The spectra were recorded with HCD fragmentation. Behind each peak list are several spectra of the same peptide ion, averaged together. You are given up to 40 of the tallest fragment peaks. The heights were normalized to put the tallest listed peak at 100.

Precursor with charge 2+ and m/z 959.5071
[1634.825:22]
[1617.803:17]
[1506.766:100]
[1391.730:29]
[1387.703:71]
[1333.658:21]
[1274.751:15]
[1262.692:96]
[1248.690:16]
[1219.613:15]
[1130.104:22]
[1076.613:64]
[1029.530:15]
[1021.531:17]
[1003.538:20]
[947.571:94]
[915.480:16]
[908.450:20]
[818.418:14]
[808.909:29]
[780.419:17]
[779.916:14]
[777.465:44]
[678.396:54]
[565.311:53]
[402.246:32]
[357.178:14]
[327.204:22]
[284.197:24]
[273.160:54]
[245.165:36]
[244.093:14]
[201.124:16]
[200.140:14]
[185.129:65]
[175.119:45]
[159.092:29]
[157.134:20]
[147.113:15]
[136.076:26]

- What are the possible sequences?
  LAVQN(+0.98)EWEGLVIYGAVR
Confidence: 0.99
Other contenders: nothing close

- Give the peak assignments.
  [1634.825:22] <y14>
[1617.803:17] <y14-NH3>
[1506.766:100] <y13>
[1391.730:29] <y12>
[1387.703:71] <none>
[1333.658:21] <none>
[1274.751:15] <none>
[1262.692:96] <y11>
[1248.690:16] <none>
[1219.613:15] <none>
[1130.104:22] <none>
[1076.613:64] <y10>
[1029.530:15] <none>
[1021.531:17] <none>
[1003.538:20] <none>
[947.571:94] <y9>
[915.480:16] <none>
[908.450:20] <none>
[818.418:14] <none>
[808.909:29] <y14-H2O 2+>
[780.419:17] <none>
[779.916:14] <none>
[777.465:44] <y7>
[678.396:54] <y6>
[565.311:53] <y5>
[402.246:32] <y4>
[357.178:14] <none>
[327.204:22] <none>
[284.197:24] <b3>
[273.160:54] <none>
[245.165:36] <none>
[244.093:14] <QN(+0.98) internal>
[201.124:16] <none>
[200.140:14] <none>
[185.129:65] <b2>
[175.119:45] <y1>
[159.092:29] <imm. W>
[157.134:20] <a2>
[147.113:15] <none>
[136.076:26] <imm. Y>

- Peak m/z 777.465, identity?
  Peak m/z 777.465 -> y7: the last 7 residues (VIYGAVR), charge 1+.

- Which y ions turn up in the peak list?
  y1, y4, y5, y6, y7, y9, y10, y11, y12, y13 and y14.

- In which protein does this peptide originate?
  Regulator of ribonuclease activity A (rraA, P0A8R0), residues 81 to 97.

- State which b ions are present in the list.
  b2 and b3.